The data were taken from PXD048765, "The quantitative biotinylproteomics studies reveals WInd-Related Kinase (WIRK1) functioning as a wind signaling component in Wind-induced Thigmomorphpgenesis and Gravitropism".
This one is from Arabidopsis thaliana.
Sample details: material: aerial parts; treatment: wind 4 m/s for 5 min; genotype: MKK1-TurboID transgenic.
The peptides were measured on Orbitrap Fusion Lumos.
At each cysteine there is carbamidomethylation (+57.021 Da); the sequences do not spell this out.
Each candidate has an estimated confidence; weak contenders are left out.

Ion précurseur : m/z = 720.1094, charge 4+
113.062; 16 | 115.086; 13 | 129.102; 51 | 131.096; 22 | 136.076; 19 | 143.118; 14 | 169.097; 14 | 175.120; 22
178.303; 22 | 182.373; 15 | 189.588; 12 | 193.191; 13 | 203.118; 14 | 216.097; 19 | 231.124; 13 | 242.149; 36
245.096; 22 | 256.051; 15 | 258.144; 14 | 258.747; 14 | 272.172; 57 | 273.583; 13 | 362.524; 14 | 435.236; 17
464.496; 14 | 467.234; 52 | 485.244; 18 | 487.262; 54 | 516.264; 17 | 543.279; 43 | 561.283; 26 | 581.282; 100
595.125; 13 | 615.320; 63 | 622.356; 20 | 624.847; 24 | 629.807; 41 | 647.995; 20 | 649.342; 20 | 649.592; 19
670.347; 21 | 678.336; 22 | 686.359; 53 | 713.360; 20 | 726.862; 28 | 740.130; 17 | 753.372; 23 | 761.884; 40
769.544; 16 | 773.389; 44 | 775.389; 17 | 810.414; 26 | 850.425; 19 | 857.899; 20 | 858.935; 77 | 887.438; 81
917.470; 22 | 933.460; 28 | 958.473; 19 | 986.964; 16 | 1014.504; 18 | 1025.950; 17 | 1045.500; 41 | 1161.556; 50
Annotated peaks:
- 175.120: y1
- 216.097: internal QS
- 245.096: internal PM[+15.9949]
- 258.144: internal VSA
- 272.172: y2
- 467.234: b8++
- 487.262: y4
- 581.282: b10++
- 615.320: y5
- 629.807: b11++
- 678.336: b12++
- 686.359: y6
- 713.360: y14++
- 726.862: b13++
- 753.372: y15-NH3++
- 761.884: y15++
- 773.389: y7
- 775.389: b14++
- 810.414: y16++
- 850.425: y17-NH3++
- 858.935: y17++
- 887.438: y8
- 933.460: b8
- 958.473: y9
- 1045.500: y10
- 1161.556: b10
What it could be:
  KHPTPQPM[+15.9949]PMPPPPPSVSANSAQSQPR (leaning)
  KHPTPQPMPM[+15.9949]PPPPPSVSANSAQSQPR (doubtful)
These differ only in where the modification sits.
Precursor neutral mass: 2876.408 Da